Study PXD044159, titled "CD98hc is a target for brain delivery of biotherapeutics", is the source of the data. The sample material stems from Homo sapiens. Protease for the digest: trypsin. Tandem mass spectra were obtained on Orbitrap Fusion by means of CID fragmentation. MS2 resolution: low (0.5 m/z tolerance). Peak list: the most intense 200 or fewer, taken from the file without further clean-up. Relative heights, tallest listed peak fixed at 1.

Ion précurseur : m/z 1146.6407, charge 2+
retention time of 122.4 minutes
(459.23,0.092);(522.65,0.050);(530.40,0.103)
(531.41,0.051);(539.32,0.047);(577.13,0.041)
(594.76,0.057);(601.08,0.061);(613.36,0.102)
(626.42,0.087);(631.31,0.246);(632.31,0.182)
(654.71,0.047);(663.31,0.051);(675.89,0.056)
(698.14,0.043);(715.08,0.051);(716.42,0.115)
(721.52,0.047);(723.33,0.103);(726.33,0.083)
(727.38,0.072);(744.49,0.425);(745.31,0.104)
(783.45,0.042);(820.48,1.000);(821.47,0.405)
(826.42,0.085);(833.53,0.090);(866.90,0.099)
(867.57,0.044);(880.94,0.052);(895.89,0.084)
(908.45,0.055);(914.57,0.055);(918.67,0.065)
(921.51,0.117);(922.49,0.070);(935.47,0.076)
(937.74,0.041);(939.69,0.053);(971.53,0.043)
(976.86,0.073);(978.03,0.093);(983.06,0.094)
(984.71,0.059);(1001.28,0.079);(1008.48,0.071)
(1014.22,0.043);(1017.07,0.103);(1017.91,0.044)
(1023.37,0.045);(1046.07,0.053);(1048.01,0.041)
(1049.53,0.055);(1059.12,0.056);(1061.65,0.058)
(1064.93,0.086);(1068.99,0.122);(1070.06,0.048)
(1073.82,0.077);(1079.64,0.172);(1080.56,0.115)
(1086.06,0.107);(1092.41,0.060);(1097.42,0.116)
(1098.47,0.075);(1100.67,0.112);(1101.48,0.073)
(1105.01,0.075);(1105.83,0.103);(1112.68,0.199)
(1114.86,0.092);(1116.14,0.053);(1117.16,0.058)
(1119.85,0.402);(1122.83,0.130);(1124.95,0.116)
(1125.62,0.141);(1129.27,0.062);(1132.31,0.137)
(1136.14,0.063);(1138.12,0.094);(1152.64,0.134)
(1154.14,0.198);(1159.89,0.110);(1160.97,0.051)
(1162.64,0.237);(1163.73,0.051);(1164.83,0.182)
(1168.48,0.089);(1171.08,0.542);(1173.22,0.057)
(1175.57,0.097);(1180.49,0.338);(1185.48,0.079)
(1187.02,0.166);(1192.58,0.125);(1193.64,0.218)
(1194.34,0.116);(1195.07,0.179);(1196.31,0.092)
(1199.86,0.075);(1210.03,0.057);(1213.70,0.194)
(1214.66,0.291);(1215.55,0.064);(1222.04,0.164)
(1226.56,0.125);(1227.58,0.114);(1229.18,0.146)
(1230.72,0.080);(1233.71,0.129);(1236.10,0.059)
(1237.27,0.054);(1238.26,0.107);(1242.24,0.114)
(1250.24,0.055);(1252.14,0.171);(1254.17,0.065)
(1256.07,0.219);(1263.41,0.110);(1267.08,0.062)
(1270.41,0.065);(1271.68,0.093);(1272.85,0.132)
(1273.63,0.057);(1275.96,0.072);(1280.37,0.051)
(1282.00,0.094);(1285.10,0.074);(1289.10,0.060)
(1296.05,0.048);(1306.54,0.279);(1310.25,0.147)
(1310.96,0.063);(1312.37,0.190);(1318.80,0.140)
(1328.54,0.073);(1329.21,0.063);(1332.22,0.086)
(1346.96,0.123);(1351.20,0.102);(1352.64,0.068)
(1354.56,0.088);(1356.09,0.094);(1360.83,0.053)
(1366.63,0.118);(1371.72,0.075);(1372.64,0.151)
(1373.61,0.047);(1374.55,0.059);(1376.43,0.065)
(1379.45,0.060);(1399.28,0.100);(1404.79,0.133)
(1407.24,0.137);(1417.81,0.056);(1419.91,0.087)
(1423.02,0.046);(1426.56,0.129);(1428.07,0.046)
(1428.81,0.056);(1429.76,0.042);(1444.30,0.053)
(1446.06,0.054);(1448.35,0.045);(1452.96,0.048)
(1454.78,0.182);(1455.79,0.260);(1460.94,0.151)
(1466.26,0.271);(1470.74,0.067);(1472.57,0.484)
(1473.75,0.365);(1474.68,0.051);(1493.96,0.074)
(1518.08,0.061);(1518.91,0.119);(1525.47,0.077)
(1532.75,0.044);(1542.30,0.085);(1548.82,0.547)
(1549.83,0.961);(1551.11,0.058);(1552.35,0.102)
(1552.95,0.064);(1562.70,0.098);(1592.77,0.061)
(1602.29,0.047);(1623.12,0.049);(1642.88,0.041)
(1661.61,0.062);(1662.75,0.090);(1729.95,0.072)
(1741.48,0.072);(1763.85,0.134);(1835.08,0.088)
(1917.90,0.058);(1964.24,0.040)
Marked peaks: y2 at 539.32 | y3 at 626.42 | y4 at 723.33 | y5 at 820.48 | y6 at 921.51 | y8 at 1079.64 | y9 at 1192.58 | y12 at 1548.82 | b3 at 459.23 | b4 at 530.40 | b5 at 631.31 | b6 at 744.49 | b9 at 1100.67 | b10 at 1213.70 | b12 at 1371.72 | y8-18 at 1061.65 | b5-18 at 613.36 | b13-18 at 1454.78 | a6 at 716.42 | b6 isotope at 745.31 | y5 isotope at 821.47 | y6 isotope at 922.49 | y8 isotope at 1080.56 | b9 isotope at 1101.48
Best hit: [TMT6plex]-GATATLPC[Carbamidomethyl]VLGTTPPSYK[TMT6plex]
Match confidence: 0.99
Not ruled out: none
Precursor error: +2.9 ppm; Bonds covered: 11 of 17; Protein: Hyaluronan and proteoglycan link protein 2 (HAPLN2, Q9GZV7); Taxon: Homo sapiens; Residues the ladder does not order: G1-T3, P7-V9, G11-T12, Y17-K18